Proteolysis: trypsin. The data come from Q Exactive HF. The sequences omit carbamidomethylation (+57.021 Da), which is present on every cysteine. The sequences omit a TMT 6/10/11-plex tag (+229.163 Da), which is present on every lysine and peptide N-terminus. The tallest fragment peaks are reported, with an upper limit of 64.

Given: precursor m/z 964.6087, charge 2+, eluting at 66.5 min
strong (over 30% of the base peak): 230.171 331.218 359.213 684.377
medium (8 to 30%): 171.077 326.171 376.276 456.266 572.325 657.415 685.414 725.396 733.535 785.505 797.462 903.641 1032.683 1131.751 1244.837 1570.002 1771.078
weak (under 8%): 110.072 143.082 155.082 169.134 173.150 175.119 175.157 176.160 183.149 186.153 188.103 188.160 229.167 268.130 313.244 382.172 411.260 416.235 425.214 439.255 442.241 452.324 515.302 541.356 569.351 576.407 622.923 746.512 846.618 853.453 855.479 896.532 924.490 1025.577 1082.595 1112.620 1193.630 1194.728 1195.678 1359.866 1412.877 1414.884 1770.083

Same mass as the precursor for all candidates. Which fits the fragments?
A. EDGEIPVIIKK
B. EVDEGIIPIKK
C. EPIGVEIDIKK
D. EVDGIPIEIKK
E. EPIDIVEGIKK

E: EPIDIVEGIKK. Looking at matched b and y ions, we get 8 for A, 8 for B, 11 for C, 8 for D and 20 for E.

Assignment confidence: secure
Peak labels:
intact tag 230.17
internal PID 326.17
a1 331.22
b1 359.21
y1 376.28
internal PIDI 439.26
b2 456.27
a3 541.36
b3 569.35
y7++ 622.92
internal EGIK 657.42
b4 684.38
y2 733.54
y10++ 785.51
b5 797.46
y3 846.62
b6 896.53
y4 903.64
b7 1025.58
y5 1032.68
b8 1082.60
y6 1131.75
b9 1195.68
y7 1244.84
y8 1359.87
y10 1570.00